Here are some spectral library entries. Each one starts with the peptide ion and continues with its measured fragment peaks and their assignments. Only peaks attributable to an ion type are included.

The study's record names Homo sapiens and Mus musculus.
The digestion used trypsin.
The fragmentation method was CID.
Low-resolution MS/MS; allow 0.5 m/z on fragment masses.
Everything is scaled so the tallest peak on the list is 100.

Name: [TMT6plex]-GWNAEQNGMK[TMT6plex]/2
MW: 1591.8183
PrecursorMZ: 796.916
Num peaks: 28
287.18 9 b_1
359.31 4 y_1-NH3
376.26 28 y_1
445.28 11 a_2
473.38 10 b_2
507.25 10 y_2
559.27 11 a_3
564.46 21 y_3
587.43 23 b_3
588.29 4 b_3 isotope
630.36 9 a_4
658.36 16 b_4
661.32 8 y_4-NH3
678.31 26 y_4
759.34 7 a_5
787.36 36 b_5
788.25 100 parent-H2O++
806.46 9 y_5
915.42 19 b_6
935.46 20 y_6
1006.46 22 y_7
1029.37 18 b_7
1086.46 13 b_8
1103.47 5 y_8-NH3
1120.40 24 y_8
1217.41 19 b_9
1218.40 10 b_9 isotope
1306.63 8 y_9
Reliability: 99%

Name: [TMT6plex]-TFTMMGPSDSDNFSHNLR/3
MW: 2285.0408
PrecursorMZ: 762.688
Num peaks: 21
402.22 38 y_3
444.31 21 y_7++
539.32 35 y_4
545.51 83 y_9++
561.40 13 b_3-H2O
603.04 16 y_10++
626.39 78 y_5
695.18 83 y_12++
710.35 71 b_4
723.82 100 y_13++
773.32 17 y_6
789.24 20 y_14++
841.35 85 b_5
887.36 25 y_7
898.45 79 b_6
1002.59 22 y_8
1003.44 13 y_8 isotope
1089.41 21 y_9
1197.68 24 b_9
1399.75 14 b_11
1400.69 15 b_11 isotope
Reliability: 99%